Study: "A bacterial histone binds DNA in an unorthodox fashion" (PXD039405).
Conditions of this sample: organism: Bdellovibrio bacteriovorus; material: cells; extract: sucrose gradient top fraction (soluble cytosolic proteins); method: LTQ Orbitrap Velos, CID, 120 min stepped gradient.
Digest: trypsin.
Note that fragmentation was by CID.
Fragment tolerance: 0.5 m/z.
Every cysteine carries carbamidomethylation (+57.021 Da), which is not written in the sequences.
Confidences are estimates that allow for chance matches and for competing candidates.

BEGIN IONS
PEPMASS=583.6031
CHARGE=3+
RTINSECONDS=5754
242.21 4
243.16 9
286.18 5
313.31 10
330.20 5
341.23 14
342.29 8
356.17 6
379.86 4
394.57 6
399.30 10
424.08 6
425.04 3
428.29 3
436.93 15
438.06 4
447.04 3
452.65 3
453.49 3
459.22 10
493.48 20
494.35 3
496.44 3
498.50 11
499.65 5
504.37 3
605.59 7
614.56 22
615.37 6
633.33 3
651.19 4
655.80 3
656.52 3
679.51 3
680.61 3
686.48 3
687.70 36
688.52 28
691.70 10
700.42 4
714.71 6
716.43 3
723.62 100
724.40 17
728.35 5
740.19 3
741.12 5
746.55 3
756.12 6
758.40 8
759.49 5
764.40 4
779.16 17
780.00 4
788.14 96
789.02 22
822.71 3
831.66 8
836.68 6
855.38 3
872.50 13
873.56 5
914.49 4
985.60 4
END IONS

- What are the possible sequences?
  SSEAM(+15.99)ELLNAMNTGHK - secure

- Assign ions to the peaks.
  341.23 [y3]; 436.93 [y8++]; 459.22 [y12+++]; 493.48 [y9++]; 614.56 [y11++]; 651.19 [b6]; 687.70 [y12++ or y6]; 723.62 [y13++]; 758.40 [y7]; 759.49 [y7 13C]; 764.40 [b7]; 779.16 [y14-H2O++]; 788.14 [y14++]; 831.66 [y15++]; 872.50 [y8]; 873.56 [y8 13C]; 985.60 [y9]

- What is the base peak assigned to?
  m/z 723.62 represents y13++, namely the last 13 residues (AMELLNAMNTGHK), charge 2+.

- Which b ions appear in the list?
  b6 and b7.

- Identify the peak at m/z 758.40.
  m/z 758.40 is labelled y7, which refers to the last 7 residues (AMNTGHK), charge 1+.

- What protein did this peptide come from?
  Pilus assembly protein (B9G79_14540, A0A1Z3NB73, Bdellovibrio bacteriovorus), residues 228 to 243.